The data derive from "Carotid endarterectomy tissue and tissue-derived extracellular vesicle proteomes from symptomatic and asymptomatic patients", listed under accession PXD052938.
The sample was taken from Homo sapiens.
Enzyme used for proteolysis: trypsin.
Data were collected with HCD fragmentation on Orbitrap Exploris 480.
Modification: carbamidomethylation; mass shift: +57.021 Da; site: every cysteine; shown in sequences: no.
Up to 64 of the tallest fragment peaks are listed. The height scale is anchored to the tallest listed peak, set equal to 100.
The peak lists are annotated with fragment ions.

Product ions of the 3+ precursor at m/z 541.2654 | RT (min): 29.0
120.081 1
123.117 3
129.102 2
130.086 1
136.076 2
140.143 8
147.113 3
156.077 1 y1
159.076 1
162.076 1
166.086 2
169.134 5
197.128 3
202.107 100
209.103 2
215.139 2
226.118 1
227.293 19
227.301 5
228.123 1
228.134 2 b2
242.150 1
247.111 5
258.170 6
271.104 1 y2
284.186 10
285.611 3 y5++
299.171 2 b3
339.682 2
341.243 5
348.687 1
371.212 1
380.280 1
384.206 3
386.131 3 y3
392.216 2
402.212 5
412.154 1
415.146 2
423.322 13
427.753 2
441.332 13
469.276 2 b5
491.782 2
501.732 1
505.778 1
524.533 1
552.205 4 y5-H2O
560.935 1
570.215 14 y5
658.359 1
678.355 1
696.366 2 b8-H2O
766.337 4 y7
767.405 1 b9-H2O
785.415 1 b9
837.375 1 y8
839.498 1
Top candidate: VQAAVGTSAAPVPSDN[+0.9840]H, 90%
Modified residues: deamidation on N16 | Chemical formula: C68H108N20O26 | Error: +0.0 ppm | Explained intensity: 15% | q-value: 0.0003 | Protein: Apolipoprotein E (APOE, P02649) | Protein positions: 301-317 | Taxon: Homo sapiens